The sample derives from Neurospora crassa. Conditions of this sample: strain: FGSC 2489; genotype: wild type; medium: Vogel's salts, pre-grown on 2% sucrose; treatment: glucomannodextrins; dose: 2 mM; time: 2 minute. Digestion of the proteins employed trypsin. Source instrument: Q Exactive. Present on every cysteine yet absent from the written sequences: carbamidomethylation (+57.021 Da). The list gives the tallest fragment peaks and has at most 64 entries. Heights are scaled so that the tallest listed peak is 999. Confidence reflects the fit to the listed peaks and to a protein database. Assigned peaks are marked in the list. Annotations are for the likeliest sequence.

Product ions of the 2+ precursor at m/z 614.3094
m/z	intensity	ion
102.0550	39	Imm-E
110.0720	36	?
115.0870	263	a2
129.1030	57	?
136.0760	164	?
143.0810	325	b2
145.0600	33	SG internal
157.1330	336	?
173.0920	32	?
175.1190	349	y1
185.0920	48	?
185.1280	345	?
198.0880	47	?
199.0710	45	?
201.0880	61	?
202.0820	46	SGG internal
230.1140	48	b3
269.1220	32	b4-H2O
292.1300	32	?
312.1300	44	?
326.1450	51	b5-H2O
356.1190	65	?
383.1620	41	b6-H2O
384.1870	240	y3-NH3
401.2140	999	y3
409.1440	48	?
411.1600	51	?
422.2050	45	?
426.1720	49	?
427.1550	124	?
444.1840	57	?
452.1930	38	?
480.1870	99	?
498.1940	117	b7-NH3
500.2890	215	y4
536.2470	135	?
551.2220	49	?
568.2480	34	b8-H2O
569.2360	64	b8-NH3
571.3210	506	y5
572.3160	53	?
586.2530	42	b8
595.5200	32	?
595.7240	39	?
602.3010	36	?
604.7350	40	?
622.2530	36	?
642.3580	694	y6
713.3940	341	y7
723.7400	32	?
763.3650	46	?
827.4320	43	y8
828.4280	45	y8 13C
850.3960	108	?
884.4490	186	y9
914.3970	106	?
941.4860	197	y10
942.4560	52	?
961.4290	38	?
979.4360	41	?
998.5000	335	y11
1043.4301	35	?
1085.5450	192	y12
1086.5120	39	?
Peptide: AASGGGNAAAVPER - very high
PTMs: none | Calculated mass: 1226.6004 Da | Mass error: +3.2 ppm | Explained intensity: 67% | Bond coverage: 11 of 13 | Protein: Eukaryotic translation initiation factor 3 subunit A (eif3a, Q7RWT1) | Species: Neurospora crassa | Measured neutral mass: 1226.604 Da